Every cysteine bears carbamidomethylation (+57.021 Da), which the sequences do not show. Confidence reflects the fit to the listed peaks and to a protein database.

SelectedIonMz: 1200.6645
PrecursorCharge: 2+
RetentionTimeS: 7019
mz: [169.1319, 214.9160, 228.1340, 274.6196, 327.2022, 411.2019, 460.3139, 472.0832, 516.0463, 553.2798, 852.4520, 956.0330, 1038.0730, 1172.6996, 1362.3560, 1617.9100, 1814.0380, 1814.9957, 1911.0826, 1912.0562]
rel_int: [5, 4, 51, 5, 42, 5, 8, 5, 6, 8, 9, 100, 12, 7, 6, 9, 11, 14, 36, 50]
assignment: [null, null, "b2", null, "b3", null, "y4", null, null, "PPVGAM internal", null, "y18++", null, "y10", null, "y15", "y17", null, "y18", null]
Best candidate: VQVYPPVGAMSVLTQLQESLLK
How sure: probable
Formula: C109H182N26O32S
Precursor error: +0.4 ppm
Intensity explained: 70%
Cleavages seen: 7 of 21
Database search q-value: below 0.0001
From protein: S-arrestin (Sag, P20443)
Organism: Mus musculus
Measured neutral mass: 2399.314 Da
Residues whose order the peaks leave open: V1-Q2, P6-V7, G8-V12, L13-E18, S19-K22

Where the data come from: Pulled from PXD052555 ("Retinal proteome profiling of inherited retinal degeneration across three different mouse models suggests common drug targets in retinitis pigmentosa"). Organism: Mus musculus. Conditions of this sample: material: retina; genotype: Pde6b rd10 homozygous; health: retinitis pigmentosa model; time: postnatal day 38; setting: dark rearing to postnatal day 28, then cyclic light rearing for 9 days; sex: female. The peptides come from proteins digested with trypsin. Fragment spectra were generated by HCD and measured on Q Exactive.